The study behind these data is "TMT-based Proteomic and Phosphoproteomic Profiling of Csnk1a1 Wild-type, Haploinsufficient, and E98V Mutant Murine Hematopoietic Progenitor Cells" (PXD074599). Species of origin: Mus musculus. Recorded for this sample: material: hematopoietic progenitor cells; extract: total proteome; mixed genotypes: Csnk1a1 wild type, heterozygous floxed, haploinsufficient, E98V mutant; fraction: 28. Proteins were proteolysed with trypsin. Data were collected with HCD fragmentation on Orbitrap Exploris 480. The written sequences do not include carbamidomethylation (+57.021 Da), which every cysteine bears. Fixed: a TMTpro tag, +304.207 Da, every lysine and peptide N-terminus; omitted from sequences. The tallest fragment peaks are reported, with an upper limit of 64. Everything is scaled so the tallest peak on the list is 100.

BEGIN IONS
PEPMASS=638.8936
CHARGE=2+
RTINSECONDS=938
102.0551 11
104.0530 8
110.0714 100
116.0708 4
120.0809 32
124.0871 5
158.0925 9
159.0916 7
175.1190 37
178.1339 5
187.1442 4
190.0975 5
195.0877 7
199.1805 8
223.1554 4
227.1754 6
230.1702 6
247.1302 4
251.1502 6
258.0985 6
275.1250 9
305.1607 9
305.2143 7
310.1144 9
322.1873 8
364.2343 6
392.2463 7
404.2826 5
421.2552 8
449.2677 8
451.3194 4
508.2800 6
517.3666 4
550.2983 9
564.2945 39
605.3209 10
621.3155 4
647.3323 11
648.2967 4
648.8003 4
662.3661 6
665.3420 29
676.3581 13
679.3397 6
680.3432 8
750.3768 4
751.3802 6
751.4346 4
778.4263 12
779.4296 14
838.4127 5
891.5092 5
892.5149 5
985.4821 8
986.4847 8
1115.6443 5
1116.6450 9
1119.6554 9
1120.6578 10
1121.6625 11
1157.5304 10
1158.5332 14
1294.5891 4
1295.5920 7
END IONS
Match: VILTELER 90%
Formula: C51[13C]7H102N12[15N]2O17
Cleavages seen: 4 of 7
Source protein: Bifunctional apoptosis regulator (Bfar, Q8R079)
Location: 238-245
Protein's organism: Mus musculus
Order taken from the database: T4-E7
Marked peaks: 175.1190 = y1; 647.3323 = y5; 404.2826 = b1; 517.3666 = b2; 158.0925 = y1-NH3; 102.0551 = immonium E; 305.2143 = whole tag